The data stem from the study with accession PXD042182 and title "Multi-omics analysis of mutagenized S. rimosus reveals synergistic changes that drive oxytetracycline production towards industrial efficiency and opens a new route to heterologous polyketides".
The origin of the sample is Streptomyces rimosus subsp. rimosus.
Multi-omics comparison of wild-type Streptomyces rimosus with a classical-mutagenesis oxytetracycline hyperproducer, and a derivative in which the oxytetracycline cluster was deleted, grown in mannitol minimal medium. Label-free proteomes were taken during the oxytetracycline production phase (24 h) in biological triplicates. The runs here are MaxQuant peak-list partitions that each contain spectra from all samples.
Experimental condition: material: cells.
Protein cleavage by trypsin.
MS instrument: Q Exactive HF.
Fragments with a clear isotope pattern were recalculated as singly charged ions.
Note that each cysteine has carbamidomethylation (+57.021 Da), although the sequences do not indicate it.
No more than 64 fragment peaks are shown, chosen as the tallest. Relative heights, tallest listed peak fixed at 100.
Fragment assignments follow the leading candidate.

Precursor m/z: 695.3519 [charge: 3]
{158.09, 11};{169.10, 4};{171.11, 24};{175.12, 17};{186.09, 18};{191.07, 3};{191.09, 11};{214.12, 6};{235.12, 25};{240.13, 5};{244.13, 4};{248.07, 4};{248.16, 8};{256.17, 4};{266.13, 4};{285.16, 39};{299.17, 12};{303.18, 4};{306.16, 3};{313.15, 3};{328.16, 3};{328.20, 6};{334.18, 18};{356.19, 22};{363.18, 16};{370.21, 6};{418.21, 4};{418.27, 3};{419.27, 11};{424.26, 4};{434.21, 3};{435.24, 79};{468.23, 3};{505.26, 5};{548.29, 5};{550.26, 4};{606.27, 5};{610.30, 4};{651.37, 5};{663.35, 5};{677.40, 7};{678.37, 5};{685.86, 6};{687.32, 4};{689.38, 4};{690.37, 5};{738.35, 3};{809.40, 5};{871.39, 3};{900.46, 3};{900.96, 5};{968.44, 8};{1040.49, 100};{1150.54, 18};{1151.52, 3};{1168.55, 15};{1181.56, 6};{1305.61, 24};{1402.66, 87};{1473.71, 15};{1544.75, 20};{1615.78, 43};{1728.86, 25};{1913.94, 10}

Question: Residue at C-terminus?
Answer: R = arginine.

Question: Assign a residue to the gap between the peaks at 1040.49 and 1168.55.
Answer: The gap comes to 128.06. The residue that fits is glutamine (Q), residue mass 128.06.

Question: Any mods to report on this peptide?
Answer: No, nothing to report.

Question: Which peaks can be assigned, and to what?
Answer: 1040.49 [y(8)], 1402.66 [y(11)], 435.24 [y(3)], 1615.78 [y(14)], 285.16 [b(3)], 1728.86 [y(15)], 235.12 [internal PH], 171.11 [b(2)], 1305.61 [y(10)], 356.19 [b(4)], 1544.75 [y(13)], 186.09 [internal NA], 1150.54 [y(9)-H2O], 175.12 [y(1)], 363.18 [internal PHQ], 1168.55 [y(9)], 1473.71 [y(12)], 299.17 [internal NAL], 158.09 [y(1)-NH3], 1913.94 [y(17)], 328.20 [a(4)], 370.21 [internal NALA], 214.12 [internal VN], 240.13 [internal AAP], 606.27 [internal PQQHD], 550.26 [y(4)], 169.10 [internal AP], 687.32 [y(5)], 266.13 [internal HQ], 418.21 [y(3)-NH3], 256.17 [internal ALA], 1151.52 [y(9)-NH3], 306.16 [internal APH]

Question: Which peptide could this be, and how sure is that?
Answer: AVNALAAAPHQPQQHDPYR (confidence 99%)

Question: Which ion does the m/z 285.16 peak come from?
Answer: Peak at m/z 285.16, assigned b(3): the first 3 residues (AVN), charge 1+.